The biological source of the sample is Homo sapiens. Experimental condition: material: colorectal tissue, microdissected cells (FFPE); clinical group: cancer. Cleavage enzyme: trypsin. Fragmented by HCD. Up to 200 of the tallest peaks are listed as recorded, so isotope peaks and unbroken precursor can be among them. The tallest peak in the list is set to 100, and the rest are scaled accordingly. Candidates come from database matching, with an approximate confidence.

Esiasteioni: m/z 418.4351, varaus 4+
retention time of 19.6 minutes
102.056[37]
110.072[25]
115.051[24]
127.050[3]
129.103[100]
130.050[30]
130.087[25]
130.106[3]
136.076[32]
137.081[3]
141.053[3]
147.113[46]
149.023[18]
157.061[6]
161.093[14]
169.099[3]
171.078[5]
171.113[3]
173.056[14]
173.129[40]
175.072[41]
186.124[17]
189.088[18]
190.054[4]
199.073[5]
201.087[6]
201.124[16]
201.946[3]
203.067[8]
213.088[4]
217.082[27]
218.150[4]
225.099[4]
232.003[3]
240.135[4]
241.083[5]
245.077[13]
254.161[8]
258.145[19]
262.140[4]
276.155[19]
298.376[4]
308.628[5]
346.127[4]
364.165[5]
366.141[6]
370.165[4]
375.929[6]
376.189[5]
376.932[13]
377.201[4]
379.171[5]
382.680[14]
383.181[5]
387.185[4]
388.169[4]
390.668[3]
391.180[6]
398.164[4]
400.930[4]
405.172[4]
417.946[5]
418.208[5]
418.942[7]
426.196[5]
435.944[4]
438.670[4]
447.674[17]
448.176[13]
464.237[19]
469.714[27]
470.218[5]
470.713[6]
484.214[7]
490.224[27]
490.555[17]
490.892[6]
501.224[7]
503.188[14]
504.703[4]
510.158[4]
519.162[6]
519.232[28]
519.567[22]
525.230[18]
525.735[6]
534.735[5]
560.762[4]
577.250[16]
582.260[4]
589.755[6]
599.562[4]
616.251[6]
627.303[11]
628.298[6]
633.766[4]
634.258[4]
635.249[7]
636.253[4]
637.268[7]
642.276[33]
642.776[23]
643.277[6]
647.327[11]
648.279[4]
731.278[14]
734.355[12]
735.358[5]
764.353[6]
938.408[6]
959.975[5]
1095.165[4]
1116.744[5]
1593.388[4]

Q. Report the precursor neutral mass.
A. 1669.711 Da, which is the difference m/z − 1.00728 multiplied by 4.

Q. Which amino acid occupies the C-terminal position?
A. K = lysine.

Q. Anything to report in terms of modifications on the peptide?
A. No, there is none to report.

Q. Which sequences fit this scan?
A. DSGKSEESSHYSTEK, almost certain, 99%

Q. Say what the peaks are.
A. 147.11 is y1; 276.16 is y2; 377.20 is y3; 464.24 is y4; 627.30 is y5; 764.35 is y6; 382.68 is y6^2; 426.20 is y7^2; 938.41 is y8; 469.71 is y8^2; 642.28 is y11^2; 490.22 is y13^3; 519.23 is y14^3; 203.07 is b2; 129.10 is y1-H2O; 130.09 is y1-NH3; 258.15 is y2-H2O; 525.23 is y9-H2O^2; 589.76 is y10-H2O^2; 633.77 is y11-NH3^2; 370.17 is b4-H2O; 175.07 is a2; 346.13 is SEE internal; 102.06 is imm. E; 110.07 is imm. H; 136.08 is imm. Y; 130.11 is y1-H2O 13C; 137.08 is imm. Y 13C; 383.18 is y6^2 13C; 470.22 is y8^2 13C; 490.56 is y13^3 13C; 490.89 is y13^3 13C2; 519.57 is y14^3 13C; 525.74 is y9-H2O^2 13C; 642.78 is y11^2 13C; 643.28 is y11^2 13C2

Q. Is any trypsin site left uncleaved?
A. The sequence shows 1: after K4.

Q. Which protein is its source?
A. Double-stranded RNA-specific adenosine deaminase (ADAR, P55265), residues 577 to 591.

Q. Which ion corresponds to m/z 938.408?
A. Peak at m/z 938.408, assigned y8: the last 8 residues (SSHYSTEK), charge 1+.

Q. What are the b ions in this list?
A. b2.